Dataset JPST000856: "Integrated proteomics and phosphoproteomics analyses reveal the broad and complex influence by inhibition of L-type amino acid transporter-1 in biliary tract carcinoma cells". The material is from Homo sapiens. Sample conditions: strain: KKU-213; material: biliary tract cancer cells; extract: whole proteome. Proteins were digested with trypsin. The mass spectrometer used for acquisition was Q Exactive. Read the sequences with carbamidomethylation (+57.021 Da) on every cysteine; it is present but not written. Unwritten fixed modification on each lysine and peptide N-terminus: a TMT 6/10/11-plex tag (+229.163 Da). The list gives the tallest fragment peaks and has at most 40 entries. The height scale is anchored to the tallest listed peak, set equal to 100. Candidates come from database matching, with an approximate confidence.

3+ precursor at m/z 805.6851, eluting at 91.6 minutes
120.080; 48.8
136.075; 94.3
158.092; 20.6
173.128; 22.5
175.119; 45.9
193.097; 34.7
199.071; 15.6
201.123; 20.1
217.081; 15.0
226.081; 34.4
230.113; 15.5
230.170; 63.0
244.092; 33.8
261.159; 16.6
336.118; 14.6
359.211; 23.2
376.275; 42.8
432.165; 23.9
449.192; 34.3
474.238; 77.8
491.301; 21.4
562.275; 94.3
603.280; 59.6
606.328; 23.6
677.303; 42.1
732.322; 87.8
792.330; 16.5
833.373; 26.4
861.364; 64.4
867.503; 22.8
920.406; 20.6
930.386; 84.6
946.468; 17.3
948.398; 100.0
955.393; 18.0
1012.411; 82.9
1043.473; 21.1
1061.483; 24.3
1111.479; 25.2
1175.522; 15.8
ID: EDEEESLNEVGYDDIGGCR
Match probability: 0.99
Modifications: only the fixed ones
Molecular formula: C95[13C]4H152N25[15N]O42S
Calculated mass: 2414.0383 Da
Mass error: -2.0 ppm
Bonds covered: 16 of 18
Order not fixed by the main ion series: G16-C18
Peak assignments: Y immonium 136.08, y1-NH3 158.09, int SL-CO 173.13, y1 175.12, int ES-H2O 199.07, int SL 201.12, int ES 217.08, int NE-H2O 226.08, tag ion 230.17, int NE 244.09, int GYD 336.12, b1 359.21, y4-NH3 432.17, y4 449.19, b2 474.24, y5 562.28, b3 603.28, y6 677.30, b4 732.32, y7 792.33, a5 833.37, b5 861.36, a6 920.41, b6-H2O 930.39, b6 948.40, y8 955.39, y9 1012.41, b7-H2O 1043.47, b7 1061.48, y10 1111.48, b8 1175.52